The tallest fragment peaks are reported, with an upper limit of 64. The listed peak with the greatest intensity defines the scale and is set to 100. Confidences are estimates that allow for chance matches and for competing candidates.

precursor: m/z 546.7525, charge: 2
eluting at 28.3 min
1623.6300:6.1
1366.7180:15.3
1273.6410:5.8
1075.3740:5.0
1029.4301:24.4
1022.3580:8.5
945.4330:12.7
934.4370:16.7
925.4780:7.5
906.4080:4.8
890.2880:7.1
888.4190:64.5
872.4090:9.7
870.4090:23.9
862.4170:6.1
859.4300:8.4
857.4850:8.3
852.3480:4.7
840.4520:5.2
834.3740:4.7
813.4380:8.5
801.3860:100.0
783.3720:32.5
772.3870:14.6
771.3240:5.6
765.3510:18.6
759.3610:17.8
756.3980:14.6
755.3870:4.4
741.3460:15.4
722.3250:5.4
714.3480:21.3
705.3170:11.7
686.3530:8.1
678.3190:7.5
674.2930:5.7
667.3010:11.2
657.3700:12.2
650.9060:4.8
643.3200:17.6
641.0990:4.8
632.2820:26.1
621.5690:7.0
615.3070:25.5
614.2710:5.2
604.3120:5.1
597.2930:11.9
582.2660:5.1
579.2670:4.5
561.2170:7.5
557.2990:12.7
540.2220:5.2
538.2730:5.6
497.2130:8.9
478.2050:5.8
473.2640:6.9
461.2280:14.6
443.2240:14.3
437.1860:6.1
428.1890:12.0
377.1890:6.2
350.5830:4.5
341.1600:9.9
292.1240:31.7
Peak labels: 292.12 y2, 341.16 internal-PGW, 428.19 internal-SPGW, 443.22 b5-H2O, 461.23 b5, 478.21 y3, 597.29 b7-H2O, 614.27 y5-H2O, 615.31 b7, 632.28 y5, 783.37 b8-H2O, 801.39 b8, 870.41 b9-H2O, 888.42 b9, 934.44 y8
Match: GTKSSPGWSW
Assignment confidence: 99%
Mods: none; Calculated monoisotopic mass: 1091.5036 Da; Share of listed intensity explained: 47%; From protein: ADP-ribosylation factor-binding protein GGA2 (GGA2, Q9UJY4); Position in protein: 446-455; Organism: Homo sapiens; Order taken from the database: G1-T2, K3-S5, P6-G7

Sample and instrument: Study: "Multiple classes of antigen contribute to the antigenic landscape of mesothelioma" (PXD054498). Sample species: Homo sapiens. Experimental condition: material: pleural effusion cells; clinical group: epithelioid malignant pleural mesothelioma; extract: HLA class I peptides (W6/32 immunoprecipitation). No protease was added before measurement. Instrument for these spectra: Bruker Daltonics timsTOF series.